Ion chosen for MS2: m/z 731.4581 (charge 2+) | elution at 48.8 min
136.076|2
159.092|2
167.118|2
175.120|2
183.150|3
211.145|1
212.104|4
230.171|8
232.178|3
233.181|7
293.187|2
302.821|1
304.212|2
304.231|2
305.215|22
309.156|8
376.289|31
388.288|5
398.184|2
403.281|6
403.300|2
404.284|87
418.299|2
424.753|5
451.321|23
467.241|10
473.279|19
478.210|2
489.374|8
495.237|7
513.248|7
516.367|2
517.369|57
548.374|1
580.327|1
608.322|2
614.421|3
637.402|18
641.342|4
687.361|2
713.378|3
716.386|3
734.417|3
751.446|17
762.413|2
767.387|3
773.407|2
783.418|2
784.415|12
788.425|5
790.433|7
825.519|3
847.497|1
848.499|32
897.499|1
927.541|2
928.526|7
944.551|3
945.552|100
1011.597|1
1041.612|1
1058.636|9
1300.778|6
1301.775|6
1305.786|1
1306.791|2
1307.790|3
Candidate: (+304.21)-VLPPNWK(+304.21)
Confidence in the match: 99%
Formula: C58[13C]14H114N12[15N]4O15 | Precursor mass error: +1.1 ppm | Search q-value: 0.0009
Peak identities:
451.321  y1
637.402  y2
751.446  y3
848.499  y4
424.753  y4++
945.552  y5
473.279  y5++
1058.636  y6
404.284  b1
517.369  b2
614.421  b3
825.519  b5
1011.597  b6
734.417  y3-NH3
928.526  y5-NH3
1041.612  y6-NH3
376.289  a1
489.374  a2
183.150  int LP-CO
211.145  int LP
212.104  int PN
309.156  int PPN
398.184  int PNW
495.237  int PPNW
159.092  immonium W
305.215  tag ion

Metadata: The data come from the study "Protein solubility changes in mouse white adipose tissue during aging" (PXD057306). Organism: Mus musculus. The study examines how protein solubility (the insoluble proteome) changes in mouse white adipose tissue with aging. Soluble and insoluble tissue fractions were labeled with 18-plex TMT, pooled into one mix, and analyzed as a series of basic pH reverse phase fractions. Experimental condition: run type: fraction series; material: white adipose tissue; fraction: basic pH reverse phase fraction 40. Proteins were subjected to digestion with trypsin. The measurements used Q Exactive HF as the mass spectrometer and HCD for fragmentation.